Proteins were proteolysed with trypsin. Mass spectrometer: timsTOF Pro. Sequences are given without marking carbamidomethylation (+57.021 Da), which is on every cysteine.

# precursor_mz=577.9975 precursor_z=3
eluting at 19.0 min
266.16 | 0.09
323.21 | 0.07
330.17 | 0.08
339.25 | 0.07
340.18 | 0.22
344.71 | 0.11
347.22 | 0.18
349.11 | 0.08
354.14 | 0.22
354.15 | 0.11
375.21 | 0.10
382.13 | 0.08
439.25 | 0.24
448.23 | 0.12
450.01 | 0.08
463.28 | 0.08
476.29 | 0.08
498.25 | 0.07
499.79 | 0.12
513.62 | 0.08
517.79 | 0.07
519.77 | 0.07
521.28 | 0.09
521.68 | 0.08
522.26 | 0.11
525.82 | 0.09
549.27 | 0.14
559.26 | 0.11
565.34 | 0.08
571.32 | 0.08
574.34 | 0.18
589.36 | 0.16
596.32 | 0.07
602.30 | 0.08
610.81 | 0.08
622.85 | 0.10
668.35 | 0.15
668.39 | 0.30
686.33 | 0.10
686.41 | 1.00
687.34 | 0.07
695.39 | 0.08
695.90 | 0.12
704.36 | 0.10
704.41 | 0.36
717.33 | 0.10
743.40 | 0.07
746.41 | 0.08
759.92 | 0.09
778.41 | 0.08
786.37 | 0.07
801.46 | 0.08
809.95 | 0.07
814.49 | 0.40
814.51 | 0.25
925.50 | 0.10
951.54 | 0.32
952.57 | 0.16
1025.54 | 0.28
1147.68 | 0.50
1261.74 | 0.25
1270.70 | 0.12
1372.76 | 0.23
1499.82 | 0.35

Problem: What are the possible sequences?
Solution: LTQQNPVHKPIEVTK
Certainty: confident, 99%
Competing matches: n/a

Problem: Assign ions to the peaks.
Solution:
* 330.17 = internal EVT
* 340.18 = internal PIE
* 347.22 = y3+
* 439.25 = internal PIEV
* 448.23 = internal NPVH
* 476.29 = y8++
* 525.82 = y9++
* 565.34 = y10-H2O++
* 574.34 = y10++
* 589.36 = y5+
* 622.85 = y11-NH3++
* 668.39 = y6-H2O+
* 686.41 = y6+
* 695.39 = y12++
* 695.90 = y12++ M+1
* 809.95 = y14++
* 814.51 = y7+
* 1147.68 = y10+
* 1261.74 = y11+
* 1372.76 = y12-NH3+
* 1499.82 = y13-H2O+

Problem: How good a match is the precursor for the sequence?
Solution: The computed m/z is 577.9966; the error is therefore +1.6 ppm.